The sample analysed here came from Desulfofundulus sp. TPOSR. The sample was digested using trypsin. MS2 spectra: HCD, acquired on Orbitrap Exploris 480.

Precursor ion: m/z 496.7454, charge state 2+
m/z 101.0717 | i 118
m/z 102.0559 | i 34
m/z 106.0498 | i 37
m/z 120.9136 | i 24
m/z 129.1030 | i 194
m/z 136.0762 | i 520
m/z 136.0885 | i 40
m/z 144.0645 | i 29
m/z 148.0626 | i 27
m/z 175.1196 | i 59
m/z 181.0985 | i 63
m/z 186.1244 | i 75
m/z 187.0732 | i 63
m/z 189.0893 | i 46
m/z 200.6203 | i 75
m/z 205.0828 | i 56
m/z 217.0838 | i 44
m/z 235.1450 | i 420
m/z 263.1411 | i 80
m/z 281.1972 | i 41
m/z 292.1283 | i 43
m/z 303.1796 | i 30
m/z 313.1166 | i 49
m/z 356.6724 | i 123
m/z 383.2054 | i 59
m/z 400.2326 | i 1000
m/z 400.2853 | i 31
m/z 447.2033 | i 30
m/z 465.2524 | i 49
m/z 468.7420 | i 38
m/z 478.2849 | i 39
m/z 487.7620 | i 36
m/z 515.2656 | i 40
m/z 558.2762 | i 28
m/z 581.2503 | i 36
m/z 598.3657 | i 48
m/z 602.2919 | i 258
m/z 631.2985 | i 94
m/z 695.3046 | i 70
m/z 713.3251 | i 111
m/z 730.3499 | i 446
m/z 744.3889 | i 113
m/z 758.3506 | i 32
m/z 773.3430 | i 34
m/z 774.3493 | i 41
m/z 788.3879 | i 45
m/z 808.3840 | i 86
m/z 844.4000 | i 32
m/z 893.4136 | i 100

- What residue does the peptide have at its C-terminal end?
  Arginine, i.e. R.

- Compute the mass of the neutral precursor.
  991.476 Da; that is (m/z − 1.00728) times 2.

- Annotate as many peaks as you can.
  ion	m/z
y1	175.1196
y3	303.1796
y4	400.2326
y4^2	200.6203
y5	515.2656
y6	602.2919
y7	730.3499
y8	893.4136
b2	263.1411
y4-NH3	383.2054
y7-NH3	713.3251
y7-H2O^2	356.6724
a2	235.1450
YQ internal	292.1283
imm(Q)	101.0717
imm(Y)	136.0762

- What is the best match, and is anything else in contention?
  VYQSDPGAR (prob. 0.99)

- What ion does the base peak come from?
  The ion y4 accounts for m/z 400.2326: the last 4 residues (PGAR), charge 1+.

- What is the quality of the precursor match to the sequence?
  The theoretical value, m/z 496.7434, yields a relative error of +4.0 ppm.

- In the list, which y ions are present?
  y1, y3, y4, y5, y6, y7 and y8.